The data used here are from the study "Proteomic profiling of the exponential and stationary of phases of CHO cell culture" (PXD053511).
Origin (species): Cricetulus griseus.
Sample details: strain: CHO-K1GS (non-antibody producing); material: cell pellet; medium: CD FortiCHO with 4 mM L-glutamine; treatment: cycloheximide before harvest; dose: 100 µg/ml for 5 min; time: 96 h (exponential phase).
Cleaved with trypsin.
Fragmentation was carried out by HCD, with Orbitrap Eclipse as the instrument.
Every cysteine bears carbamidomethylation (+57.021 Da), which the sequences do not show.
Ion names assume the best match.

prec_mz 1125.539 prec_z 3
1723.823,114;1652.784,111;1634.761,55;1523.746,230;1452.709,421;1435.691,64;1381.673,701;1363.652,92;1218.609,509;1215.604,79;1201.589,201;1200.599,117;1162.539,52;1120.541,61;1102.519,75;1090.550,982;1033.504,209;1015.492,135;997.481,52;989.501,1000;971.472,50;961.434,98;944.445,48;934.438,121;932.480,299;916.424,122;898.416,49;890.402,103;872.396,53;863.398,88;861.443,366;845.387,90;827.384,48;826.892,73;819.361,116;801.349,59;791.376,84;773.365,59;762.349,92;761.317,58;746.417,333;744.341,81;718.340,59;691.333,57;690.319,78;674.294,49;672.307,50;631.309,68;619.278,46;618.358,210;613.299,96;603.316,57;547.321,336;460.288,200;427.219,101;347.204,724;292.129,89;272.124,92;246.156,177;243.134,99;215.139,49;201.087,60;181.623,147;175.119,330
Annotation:
mz,ion
175.119,y1
246.156,y2
347.204,y3
460.288,y4
547.321,y5
618.358,y6
746.417,y7
861.443,y8
932.480,y9
989.501,y10
1090.550,y11
1218.609,y12
1381.673,y13
691.333,y13^2
1452.709,y14
1523.746,y15
1652.784,y16
826.892,y16^2
1723.823,y17
243.134,b2
631.309,b5
762.349,b6
863.398,b7
934.438,b8
1033.504,b9
1120.541,b10
1200.599,y12-H2O
1201.589,y12-NH3
1363.652,y13-H2O
1435.691,y14-NH3
718.340,y14-NH3^2
1162.539,y23-H2O^2
427.219,b4-H2O
613.299,b5-H2O
744.341,b6-H2O
845.387,b7-H2O
916.424,b8-H2O
1015.492,b9-H2O
1102.519,b10-H2O
1215.604,b11-H2O
215.139,a2
603.316,a5
201.087,AE internal
272.124,AAE internal
292.129,YQ internal
Likeliest peptide: LETTWMTAVSLSEMAAEAAYQTGADQASITAR - 0.99
Monoisotopic mass: 3373.5806 Da
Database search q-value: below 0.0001
Precursor neutral mass: 3373.595 Da
Stretches of unproven order: L1-E2, T3-W5, L11-A15